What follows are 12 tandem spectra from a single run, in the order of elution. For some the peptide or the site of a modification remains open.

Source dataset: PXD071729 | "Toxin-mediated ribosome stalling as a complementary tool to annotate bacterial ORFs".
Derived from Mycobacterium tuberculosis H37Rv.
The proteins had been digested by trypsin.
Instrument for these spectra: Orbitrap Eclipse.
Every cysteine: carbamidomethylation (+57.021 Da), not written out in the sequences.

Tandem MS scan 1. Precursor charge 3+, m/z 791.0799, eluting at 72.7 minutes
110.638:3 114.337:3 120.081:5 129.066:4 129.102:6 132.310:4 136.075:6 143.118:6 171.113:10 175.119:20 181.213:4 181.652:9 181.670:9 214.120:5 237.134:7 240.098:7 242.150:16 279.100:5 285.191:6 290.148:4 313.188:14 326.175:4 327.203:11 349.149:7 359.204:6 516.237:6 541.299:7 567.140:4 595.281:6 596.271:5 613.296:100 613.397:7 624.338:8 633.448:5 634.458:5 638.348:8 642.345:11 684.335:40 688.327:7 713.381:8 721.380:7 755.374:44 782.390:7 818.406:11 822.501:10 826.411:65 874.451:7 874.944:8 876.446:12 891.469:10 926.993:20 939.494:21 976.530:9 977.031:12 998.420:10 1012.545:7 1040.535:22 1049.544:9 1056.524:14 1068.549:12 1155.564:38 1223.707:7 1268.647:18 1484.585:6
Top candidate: GLAAVTEALADRASGADLVAGVDAR picked at isotope +2
Certainty: weak, 60%
Labelled peaks: a2 at 143.118, b2 at 171.113, y1 at 175.119, b3 at 242.150, a4 at 285.191, b4 at 313.188, b7-H2O at 624.338, b7 at 642.345, b8 at 713.381, b19 2+ at 891.469, b20 2+ at 926.993

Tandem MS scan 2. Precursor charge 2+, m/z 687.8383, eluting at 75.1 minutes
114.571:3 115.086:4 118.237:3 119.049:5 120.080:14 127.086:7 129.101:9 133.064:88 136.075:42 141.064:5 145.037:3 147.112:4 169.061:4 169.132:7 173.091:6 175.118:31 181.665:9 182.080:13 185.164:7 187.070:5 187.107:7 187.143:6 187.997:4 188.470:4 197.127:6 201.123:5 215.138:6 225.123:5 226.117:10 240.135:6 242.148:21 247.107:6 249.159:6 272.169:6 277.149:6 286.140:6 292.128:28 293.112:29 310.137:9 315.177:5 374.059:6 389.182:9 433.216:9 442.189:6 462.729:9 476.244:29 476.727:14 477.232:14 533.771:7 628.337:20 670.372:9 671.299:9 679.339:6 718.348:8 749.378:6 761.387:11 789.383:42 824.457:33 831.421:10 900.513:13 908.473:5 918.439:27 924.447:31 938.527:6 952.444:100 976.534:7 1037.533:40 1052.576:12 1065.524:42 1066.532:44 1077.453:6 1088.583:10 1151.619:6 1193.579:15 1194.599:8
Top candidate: FERPSTAYLQY
Certainty: very strong, 99%
Monoisotopic mass: 1373.6616 Da
Precursor error: +0.3 ppm
Matched intensity: 50%
Protein: 4-hydroxyphenylalkanoate adenylyltransferase (fadD29, P95141)
Order not shown by the fragments: F1-R3, P4-T6
Labelled peaks: imm. F at 120.080, imm. Y at 136.075, y1 at 182.080, int. PST at 286.140, y2-H2O at 292.128, y2-NH3 at 293.112, y2 at 310.137, b3 at 433.216, int. AYLQ at 476.244, b8 2+ at 476.727, b8 2+ M+1 at 477.232, b6 at 718.348, a7 at 761.387, b7 at 789.383, y8-H2O at 924.447, b8 at 952.444, a9 at 1037.533, b9 at 1065.524, b9 M+1 at 1066.532, b10 at 1193.579

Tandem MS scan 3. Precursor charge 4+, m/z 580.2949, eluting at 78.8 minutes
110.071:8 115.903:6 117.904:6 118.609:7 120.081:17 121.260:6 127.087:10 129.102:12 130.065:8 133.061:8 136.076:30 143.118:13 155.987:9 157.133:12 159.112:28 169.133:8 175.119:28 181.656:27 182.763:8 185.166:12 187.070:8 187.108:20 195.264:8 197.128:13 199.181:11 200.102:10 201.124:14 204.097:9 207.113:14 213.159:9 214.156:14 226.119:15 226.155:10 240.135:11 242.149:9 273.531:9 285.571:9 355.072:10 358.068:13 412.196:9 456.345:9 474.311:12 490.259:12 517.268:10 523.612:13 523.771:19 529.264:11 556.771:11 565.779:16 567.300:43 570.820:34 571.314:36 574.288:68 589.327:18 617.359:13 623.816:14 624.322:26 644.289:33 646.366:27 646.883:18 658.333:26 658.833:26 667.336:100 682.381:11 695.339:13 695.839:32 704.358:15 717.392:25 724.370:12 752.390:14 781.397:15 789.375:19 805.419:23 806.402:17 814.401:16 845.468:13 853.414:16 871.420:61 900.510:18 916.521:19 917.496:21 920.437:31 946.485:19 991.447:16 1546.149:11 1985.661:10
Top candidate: DGDKIDLGGISVNIDHTPGHTR picked at isotope +1
Certainty: very strong, 99%
Monoisotopic mass: 2316.1458 Da
Matched intensity: 38%
Protein: Uncharacterized protein Rv2581c (Rv2581c, P9WMW3)
Order not shown by the fragments: D1-I5, L7-G8, H16-T17, P18-G19, H20-T21
Labelled peaks: imm. H at 110.071, y1 at 175.119, y3 2+ at 207.113, y9 2+ at 517.268, b5 at 529.264, y10-NH3 2+ at 565.779, y5 at 567.300, y10 2+ at 574.288, y11 2+ at 623.816, y11 2+ M+1 at 624.322, b6 at 644.289, y12-H2O 2+ at 658.333, y12-NH3 2+ at 658.833, y12 2+ at 667.336, y14 2+ at 752.390, y7 at 805.419, b8 at 814.401, b9-H2O at 853.414, b9 at 871.420, y8 at 920.437

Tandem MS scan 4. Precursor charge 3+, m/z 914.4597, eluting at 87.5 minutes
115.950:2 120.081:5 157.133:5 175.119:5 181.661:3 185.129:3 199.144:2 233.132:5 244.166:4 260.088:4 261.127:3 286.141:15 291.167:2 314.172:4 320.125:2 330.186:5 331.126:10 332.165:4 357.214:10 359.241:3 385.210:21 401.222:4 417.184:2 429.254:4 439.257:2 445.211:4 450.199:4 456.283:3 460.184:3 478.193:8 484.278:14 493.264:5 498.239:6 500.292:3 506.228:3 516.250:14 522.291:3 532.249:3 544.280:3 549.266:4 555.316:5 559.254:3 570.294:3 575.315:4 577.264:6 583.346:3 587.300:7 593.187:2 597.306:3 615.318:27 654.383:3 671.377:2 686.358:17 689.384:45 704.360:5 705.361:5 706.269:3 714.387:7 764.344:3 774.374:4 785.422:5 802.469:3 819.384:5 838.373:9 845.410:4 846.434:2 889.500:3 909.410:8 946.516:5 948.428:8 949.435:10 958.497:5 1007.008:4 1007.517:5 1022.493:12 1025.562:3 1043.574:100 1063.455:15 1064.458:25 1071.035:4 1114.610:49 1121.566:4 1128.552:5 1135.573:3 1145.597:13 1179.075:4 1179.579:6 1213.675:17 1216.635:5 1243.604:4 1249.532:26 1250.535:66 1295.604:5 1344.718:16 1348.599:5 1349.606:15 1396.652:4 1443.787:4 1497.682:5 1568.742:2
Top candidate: ALAGATDGATATSADLHAPMALSSSSPLR picked at isotope +1
Certainty: moderate, 70%
Labelled peaks: a2 at 157.133, y1 at 175.119, b2 at 185.129, y20 2+ at 1007.008, y20 2+ M+1 at 1007.517, y22 2+ at 1071.035, y23 2+ at 1128.552, y11 at 1145.597, y24 2+ at 1179.075, y24 2+ M+1 at 1179.579, y12 at 1216.635

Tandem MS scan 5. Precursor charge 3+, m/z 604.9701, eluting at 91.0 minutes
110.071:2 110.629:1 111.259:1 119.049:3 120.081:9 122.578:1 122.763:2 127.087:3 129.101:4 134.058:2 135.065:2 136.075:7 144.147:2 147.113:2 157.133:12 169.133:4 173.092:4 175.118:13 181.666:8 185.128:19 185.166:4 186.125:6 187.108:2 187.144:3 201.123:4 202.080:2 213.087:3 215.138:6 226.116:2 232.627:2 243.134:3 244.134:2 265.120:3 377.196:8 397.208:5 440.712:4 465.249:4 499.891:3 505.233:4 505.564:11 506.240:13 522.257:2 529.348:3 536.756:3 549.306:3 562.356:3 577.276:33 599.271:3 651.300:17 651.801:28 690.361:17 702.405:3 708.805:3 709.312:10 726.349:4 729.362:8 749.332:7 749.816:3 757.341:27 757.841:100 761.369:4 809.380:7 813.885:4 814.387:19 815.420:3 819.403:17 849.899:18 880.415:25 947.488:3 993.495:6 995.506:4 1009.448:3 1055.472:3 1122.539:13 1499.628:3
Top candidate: VEVHGASEAIEIAEAMR picked at isotope +1
Certainty: very strong, 99%
Monoisotopic mass: 1810.8883 Da
Matched intensity: 28%
Protein: Sensor-type histidine kinase PrrB (prrB, P9WGK7)
Order not shown by the fragments: V1-H4, G5-E8, A15-M16
Labelled peaks: imm. H at 110.071, y1 at 175.118, a2 at 201.123, y3 at 377.196, b9 2+ at 440.712, b4 at 465.249, y4 at 506.240, y5 at 577.276, y6 at 690.361, b8 at 809.380, y7 at 819.403, b9 at 880.415, b10 at 993.495, b11 at 1122.539

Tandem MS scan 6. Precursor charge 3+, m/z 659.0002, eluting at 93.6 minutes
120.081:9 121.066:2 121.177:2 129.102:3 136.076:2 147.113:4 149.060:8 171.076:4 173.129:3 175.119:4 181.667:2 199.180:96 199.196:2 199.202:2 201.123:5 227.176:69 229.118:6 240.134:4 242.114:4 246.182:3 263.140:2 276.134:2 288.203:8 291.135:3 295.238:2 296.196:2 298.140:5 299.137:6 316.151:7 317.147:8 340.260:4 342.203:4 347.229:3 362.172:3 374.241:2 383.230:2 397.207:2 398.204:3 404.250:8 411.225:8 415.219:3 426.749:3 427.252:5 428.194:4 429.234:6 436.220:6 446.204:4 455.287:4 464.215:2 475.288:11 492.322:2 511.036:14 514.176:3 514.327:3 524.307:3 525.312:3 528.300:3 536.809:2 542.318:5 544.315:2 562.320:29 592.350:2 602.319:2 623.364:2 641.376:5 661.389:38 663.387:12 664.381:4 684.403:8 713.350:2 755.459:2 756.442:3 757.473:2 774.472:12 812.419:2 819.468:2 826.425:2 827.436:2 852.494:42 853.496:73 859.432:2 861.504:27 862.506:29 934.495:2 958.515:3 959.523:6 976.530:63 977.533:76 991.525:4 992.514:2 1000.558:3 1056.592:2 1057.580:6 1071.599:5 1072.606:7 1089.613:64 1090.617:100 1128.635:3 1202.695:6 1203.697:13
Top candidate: GTVPGDEDVLGDGVAFAGVAK picked at isotope +1
Certainty: weak, 55%
Labelled peaks: imm. F at 120.081, y1-H2O at 129.102, y1 at 147.113, y2-NH3 at 201.123, b3-H2O at 240.134, y4 at 374.241, y6 at 592.350, y7 at 663.387, y9 at 819.468, y10 at 934.495, y11 at 991.525, y13 at 1203.697

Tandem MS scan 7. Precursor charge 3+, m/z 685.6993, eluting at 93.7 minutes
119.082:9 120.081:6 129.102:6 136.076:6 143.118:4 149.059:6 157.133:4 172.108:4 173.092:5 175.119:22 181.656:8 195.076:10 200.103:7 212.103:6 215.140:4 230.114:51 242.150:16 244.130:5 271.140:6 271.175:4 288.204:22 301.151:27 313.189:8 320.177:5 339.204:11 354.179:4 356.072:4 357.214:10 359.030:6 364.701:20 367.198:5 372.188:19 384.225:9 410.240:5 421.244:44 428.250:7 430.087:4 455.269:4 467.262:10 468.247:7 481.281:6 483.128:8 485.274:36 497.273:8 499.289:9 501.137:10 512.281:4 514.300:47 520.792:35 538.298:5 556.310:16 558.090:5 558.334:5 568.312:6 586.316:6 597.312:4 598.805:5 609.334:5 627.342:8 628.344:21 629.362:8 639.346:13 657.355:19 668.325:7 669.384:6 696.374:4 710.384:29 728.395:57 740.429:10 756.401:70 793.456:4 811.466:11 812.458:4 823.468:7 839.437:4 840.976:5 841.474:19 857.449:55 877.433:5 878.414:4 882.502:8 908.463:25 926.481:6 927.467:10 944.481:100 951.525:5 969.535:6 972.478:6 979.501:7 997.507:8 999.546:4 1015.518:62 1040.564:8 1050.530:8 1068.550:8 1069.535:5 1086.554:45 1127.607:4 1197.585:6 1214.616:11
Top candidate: unknown

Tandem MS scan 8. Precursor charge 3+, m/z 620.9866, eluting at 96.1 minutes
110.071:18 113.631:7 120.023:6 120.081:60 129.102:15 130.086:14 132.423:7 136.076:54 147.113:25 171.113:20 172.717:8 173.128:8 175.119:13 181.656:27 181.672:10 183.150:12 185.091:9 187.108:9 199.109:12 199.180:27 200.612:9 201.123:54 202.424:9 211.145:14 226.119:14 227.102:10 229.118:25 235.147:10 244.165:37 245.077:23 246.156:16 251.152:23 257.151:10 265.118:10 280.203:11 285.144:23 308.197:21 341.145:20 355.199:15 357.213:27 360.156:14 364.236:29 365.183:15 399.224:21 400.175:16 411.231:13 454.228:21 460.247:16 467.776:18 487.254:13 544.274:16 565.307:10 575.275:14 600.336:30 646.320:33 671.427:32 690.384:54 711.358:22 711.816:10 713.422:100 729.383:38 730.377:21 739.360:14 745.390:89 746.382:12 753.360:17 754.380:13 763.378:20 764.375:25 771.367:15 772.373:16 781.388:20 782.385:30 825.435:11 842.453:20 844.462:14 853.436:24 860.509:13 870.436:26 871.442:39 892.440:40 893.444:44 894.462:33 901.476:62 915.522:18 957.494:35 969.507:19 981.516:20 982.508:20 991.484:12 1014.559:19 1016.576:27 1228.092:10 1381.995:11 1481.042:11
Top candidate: LPW[Trp->Kynurenin]PDGTVVYELDQPK
Certainty: strong, 85%
Monoisotopic mass: 1859.9305 Da
Precursor error: +4.0 ppm
Matched intensity: 20%
Protein: Putative S-adenosyl-L-methionine-dependent methyltransferase Rv3767c (Rv3767c, P9WFH5)
Order not shown by the fragments: L1-P2, W3-T7, D13-Q14
Labelled peaks: y1-H2O at 129.102, y1-NH3 at 130.086, imm. Y at 136.076, y1 at 147.113, a2 at 183.150, b2 at 211.145, y2 at 244.165, y3-NH3 at 355.199, y4 at 487.254, y5 at 600.336, y6 at 729.383, b7-H2O at 753.360, b7 at 771.367, b8 at 870.436, y7 at 892.440, y7 M+1 at 893.444, b9 at 969.507

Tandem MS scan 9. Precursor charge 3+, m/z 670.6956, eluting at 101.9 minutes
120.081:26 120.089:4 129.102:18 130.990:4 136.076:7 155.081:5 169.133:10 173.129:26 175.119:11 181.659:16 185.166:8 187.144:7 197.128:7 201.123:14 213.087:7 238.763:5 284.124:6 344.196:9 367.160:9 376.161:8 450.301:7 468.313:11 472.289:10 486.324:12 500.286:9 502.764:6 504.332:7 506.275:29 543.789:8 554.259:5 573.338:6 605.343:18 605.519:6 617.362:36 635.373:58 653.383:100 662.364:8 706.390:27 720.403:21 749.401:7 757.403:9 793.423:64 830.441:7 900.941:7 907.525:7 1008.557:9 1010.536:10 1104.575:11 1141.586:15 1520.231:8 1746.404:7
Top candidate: FTKPVFPGETLSTVIW[Dioxidation]R
Certainty: strong, 90%
Monoisotopic mass: 2009.0622 Da
Precursor error: +1.4 ppm
Matched intensity: 33%
Protein: 3-hydroxyacyl-thioester dehydratase Y (htdY, I6YBZ8)
Order not shown by the fragments: F1-V5, P7-T10, I15-W16
Labelled peaks: imm. F at 120.081, y1 at 175.119, int. PGE at 284.124, int. PVF at 344.196, y2-NH3 at 376.161, y3 at 506.275, b10-H2O 2+ at 543.789, b5 at 573.338, y4 at 605.343, y5 at 706.390, b6 at 720.403, y6 at 793.423, b10 at 1104.575

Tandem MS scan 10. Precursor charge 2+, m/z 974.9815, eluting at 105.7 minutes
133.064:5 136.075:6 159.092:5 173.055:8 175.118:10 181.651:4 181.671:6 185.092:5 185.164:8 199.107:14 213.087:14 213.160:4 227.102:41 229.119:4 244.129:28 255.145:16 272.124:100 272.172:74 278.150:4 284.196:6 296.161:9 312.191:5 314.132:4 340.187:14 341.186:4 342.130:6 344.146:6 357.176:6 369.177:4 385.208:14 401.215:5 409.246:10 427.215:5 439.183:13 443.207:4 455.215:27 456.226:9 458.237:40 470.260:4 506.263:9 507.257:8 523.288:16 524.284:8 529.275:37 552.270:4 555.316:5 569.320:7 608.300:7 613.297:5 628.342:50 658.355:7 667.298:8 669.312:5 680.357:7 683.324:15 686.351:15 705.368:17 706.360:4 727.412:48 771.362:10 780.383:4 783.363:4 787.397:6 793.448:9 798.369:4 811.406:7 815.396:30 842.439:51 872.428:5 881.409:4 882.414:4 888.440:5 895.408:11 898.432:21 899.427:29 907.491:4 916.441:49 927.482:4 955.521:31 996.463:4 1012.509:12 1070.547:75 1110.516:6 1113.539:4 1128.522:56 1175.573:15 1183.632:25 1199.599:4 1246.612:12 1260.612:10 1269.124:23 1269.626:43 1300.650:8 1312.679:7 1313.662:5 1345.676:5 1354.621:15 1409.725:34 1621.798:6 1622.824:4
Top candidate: ALVDAASGYAGRQSQ[Deamidated]AEPR picked at isotope +1
Certainty: very weak, 25%
Close rivals: ALVDAASGYAGRQ[Deamidated]SQAEPR picked at isotope +1, very weak, 10%
Labelled peaks, assuming the first: imm. Y at 136.075, y1 at 175.118, y2-NH3 at 255.145, y2 at 272.172, b3 at 284.196, y3 at 401.215, b5 at 470.260, b6-H2O at 523.288, b7 at 628.342, y7-H2O at 798.369, y17 2+ at 882.414, b13 at 1260.612

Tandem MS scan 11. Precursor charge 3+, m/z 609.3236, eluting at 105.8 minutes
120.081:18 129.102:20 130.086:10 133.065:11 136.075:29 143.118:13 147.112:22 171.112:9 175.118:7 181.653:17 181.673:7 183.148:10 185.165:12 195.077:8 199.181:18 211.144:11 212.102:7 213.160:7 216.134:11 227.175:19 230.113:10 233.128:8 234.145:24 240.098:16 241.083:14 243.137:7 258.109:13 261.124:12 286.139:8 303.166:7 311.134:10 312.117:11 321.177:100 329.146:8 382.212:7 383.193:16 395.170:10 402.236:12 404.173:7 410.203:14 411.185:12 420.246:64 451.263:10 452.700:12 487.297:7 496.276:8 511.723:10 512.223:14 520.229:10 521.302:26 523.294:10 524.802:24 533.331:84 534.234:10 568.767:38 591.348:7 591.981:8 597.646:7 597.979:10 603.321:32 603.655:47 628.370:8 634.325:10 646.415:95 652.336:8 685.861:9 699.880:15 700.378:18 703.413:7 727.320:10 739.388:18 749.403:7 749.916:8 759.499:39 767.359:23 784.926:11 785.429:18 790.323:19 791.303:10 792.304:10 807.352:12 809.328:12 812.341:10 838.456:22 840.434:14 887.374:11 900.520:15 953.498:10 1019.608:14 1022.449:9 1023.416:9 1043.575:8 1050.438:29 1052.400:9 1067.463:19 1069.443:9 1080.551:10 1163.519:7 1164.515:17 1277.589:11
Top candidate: QEAVLEDPYILLVSSK with a sodium ion in place of a proton (+21.982 Da) (unlocalised)
Certainty: strong, 90%
Protein: Chaperonin GroEL 2 (groEL2, P9WPE7)
Labelled peaks: y1-H2O at 129.102, y1-NH3 at 130.086, imm. Y at 136.075, int. AV-CO at 143.118, y1 at 147.112, int. AV at 171.112, int. VL-CO at 185.165, int. IL-CO at 199.181, int. VL at 213.160, y2-H2O at 216.134, int. IL at 227.175, a2 at 230.113, int. PY-CO at 233.128, y2 at 234.145, b2-H2O at 240.098, b2-NH3 at 241.083, b2 at 258.109, int. PY at 261.124, y3-H2O at 303.166, b3-H2O at 311.134, b3-NH3 at 312.117, y3 at 321.177, b3 at 329.146, y4-H2O at 402.236, b4-H2O at 410.203, b4-NH3 at 411.185, y4 at 420.246, b5-H2O at 523.294, y5 at 533.331, parent-H2O 3+ at 603.321, parent-NH3 3+ at 603.655, y11-H2O 2+ at 634.325, y6 at 646.415, y12 2+ at 699.880, y12 2+ M+1 at 700.378, y13 2+ at 749.403, y7 at 759.499, y14 2+ at 784.926, y14 2+ M+1 at 785.429, b7-NH3 at 790.323, b7 at 807.352, b8-NH3 at 887.374, y9 at 1019.608, b9-NH3 at 1050.438, b9 at 1067.463, b10-NH3 at 1163.519

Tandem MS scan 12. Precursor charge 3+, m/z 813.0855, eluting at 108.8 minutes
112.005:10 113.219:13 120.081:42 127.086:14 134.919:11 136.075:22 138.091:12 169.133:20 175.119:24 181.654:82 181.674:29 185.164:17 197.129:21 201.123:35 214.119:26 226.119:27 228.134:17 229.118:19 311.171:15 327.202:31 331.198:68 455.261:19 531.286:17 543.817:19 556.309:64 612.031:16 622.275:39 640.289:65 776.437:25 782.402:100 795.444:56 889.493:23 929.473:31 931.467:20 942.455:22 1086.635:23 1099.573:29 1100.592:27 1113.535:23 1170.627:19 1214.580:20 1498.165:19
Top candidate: VNLLNWDPNGAAAGLFPEPQPSK picked at isotope +2
Certainty: strong, 90%
Monoisotopic mass: 2434.2281 Da
Matched intensity: 35%
Protein: Probable respiratory nitrate reductase (Beta chain) NarH (narH, O06560)
Order not shown by the fragments: V1-N2, L4-A12, G14-L15, P17-E18, P19-Q20, P21-K23
Labelled peaks: imm. F at 120.081, b2 at 214.119, b3 at 327.202, y3 at 331.198, int. NLLN at 455.261, y5 at 556.309, y7 at 782.402, y8 at 929.473, y10 at 1099.573, y11 at 1170.627